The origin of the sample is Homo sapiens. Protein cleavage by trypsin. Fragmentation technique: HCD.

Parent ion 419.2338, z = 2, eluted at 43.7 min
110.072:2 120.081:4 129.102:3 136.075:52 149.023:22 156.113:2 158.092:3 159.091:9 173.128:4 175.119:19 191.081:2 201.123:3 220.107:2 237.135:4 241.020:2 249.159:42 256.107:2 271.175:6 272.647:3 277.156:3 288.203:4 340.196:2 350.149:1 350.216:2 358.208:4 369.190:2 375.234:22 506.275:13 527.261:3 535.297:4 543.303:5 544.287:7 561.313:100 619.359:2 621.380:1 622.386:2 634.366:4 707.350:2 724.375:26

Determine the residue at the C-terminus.
Arginine, R.

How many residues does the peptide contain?
Length: 6 residues.

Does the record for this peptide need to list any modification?
Nope.

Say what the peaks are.
y1 (175.12), y2 (288.20), y3 (375.23), y4 (561.31), y5 (724.38), b2 (277.16), y1-NH3 (158.09), y2-NH3 (271.18), y3-NH3 (358.21), y4-H2O (543.30), y4-NH3 (544.29), y4-NH3(2+) (272.65), y5-NH3 (707.35), a2 (249.16), internal SL-CO (173.13), internal SL (201.12), internal YW (350.15), immonium Y (136.08), immonium W (159.09)

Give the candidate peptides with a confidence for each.
IYWSLR (confidence 0.98)

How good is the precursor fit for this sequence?
With a calculated m/z of 419.2345, the error comes to -1.7 ppm.